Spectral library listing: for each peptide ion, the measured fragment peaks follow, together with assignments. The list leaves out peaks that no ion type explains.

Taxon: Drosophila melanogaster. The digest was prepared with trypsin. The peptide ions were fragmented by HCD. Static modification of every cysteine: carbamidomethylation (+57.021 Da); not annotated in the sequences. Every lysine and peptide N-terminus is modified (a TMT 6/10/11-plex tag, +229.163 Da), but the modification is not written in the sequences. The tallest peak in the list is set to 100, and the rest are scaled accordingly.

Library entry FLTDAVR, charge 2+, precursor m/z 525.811
112.087 9 R-NH3 immonium
120.081 33 F immonium
143.118 22 int AV-CO
157.108 5 y(1)-H2O
158.092 32 y(1)-NH3
171.113 15 int AV
175.119 100 y(1)
187.071 6 int DA
215.139 5 int LT
217.082 14 int TD
230.170 88 whole tag
257.160 15 y(2)-NH3
274.188 6 y(2)
288.119 16 int TDA
312.156 8 int LTD-H2O
328.198 6 y(3)-NH3
330.166 11 int LTD
345.224 74 y(3)
349.243 17 a(1)
377.238 32 b(1)
401.203 7 int LTDA
443.225 6 y(4)-NH3
460.252 6 y(4)
490.323 24 b(2)
561.301 7 y(5)
573.360 7 b(3)-H2O
591.371 14 b(3)
674.382 7 y(6)
706.397 90 b(4)
749.440 4 a(5)
777.434 12 b(5)
Confidence: almost certain

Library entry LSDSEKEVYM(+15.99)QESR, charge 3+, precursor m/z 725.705
112.087 13 R-NH3 immonium
136.076 20 Y immonium
158.093 18 y(1)-NH3
175.119 38 y(1)
230.170 100 whole tag
245.125 17 y(2)-NH3
262.152 75 y(2)
315.259 18 a(1)
343.255 22 b(1)
430.288 9 b(2)
501.243 8 y(4)-H2O
502.226 24 y(4)-NH3
519.253 15 y(4)
545.315 49 b(3)
559.831 16 b(6)++
602.290 13 y(5)-CH4SO
624.351 59 b(7)++
673.885 41 b(8)++
704.375 61 precursor-CH4SO+++
755.415 19 b(9)++
755.918 26 b(9)++ iso1
761.393 14 b(5)
765.355 15 y(6)-CH4SO
864.423 17 y(12)-H2O++
993.472 12 y(8)-CH4SO
Confidence: almost certain

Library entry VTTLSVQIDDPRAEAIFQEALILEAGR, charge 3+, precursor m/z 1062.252
112.087 2 R-NH3 immonium
120.081 8 F immonium
158.093 3 y(1)-NH3
175.119 10 y(1)
185.093 3 int DP-CO
201.124 3 int LS
213.087 2 int DP
230.171 18 whole tag
232.140 2 y(2)
301.244 4 a(1)
303.178 6 y(3)
329.240 6 b(1)
430.287 3 b(2)
454.244 2 int PRAE
531.335 5 b(3)
644.421 5 b(4)
731.454 7 b(5)
885.490 3 y(16)-NH3++
934.016 2 y(17)-NH3++
942.523 100 y(17)++
958.582 6 b(7)
1186.696 3 b(9)
1207.646 4 b(20)++
1246.684 6 y(11)
1301.721 15 b(10)
1430.796 5 y(13)
1630.884 2 y(15)
Confidence: almost certain

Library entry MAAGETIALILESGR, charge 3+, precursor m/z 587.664
112.087 16 R-NH3 immonium
158.092 21 y(1)-NH3
175.119 55 y(1)
230.171 100 whole tag
319.173 25 y(3)
448.214 15 y(4)
503.286 25 b(3)
560.307 22 b(4)
561.300 25 y(5)
661.358 22 a(5)
674.384 50 y(6)
689.350 64 b(5)
772.386 27 b(6)-H2O
787.469 17 y(7)
790.399 66 b(6)
858.506 32 y(8)
Confidence: almost certain